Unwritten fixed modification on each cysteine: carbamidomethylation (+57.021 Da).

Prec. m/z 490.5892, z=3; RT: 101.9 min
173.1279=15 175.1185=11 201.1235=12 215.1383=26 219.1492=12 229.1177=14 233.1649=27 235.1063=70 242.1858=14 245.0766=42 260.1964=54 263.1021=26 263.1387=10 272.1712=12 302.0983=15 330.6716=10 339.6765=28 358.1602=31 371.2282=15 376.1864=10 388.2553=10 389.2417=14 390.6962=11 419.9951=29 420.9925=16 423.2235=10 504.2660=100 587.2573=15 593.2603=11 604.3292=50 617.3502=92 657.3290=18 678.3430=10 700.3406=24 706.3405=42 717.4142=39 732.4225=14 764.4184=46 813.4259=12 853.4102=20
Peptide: LKDEGYFIDEIK (firm, 99%)
Mods: none
Formula: C68H104N14O22
Monoisotopic mass: 1468.7450 Da
Precursor error: +0.6 ppm
Share of listed intensity explained: 46%
Bonds covered: 6 of 11
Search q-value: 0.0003
Protein match: Beta lactamase (cphA2, O67103)
Position in protein: 263-274
Neutral mass: 1468.746 Da
What each peak is:
173.1279=15(?) 175.1185=11(?) 201.1235=12(?) 215.1383=26(?) 219.1492=12(?) 229.1177=14(?) 233.1649=27(?) 235.1063=70(?) 242.1858=14(b2) 245.0766=42(?) 260.1964=54(y2) 263.1021=26(?) 263.1387=10(b5-H2O++) 272.1712=12(?) 302.0983=15(int DEG) 330.6716=10(?) 339.6765=28(?) 358.1602=31(int IDE) 371.2282=15(y3-H2O) 376.1864=10(int FID) 388.2553=10(?) 389.2417=14(y3) 390.6962=11(?) 419.9951=29(?) 420.9925=16(?) 423.2235=10(?) 504.2660=100(y4) 587.2573=15(?) 593.2603=11(?) 604.3292=50(?) 617.3502=92(y5) 657.3290=18(?) 678.3430=10(a6) 700.3406=24(?) 706.3405=42(b6) 717.4142=39(?) 732.4225=14(?) 764.4184=46(y6) 813.4259=12(?) 853.4102=20(b7)

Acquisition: Species of origin: Aquifex aeolicus. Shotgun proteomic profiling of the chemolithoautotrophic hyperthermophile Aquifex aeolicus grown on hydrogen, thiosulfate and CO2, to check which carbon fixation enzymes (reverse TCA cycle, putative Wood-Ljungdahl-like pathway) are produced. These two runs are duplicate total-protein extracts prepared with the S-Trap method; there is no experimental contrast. The protease used was trypsin. Mass spectrometer Q Exactive, fragmentation HCD.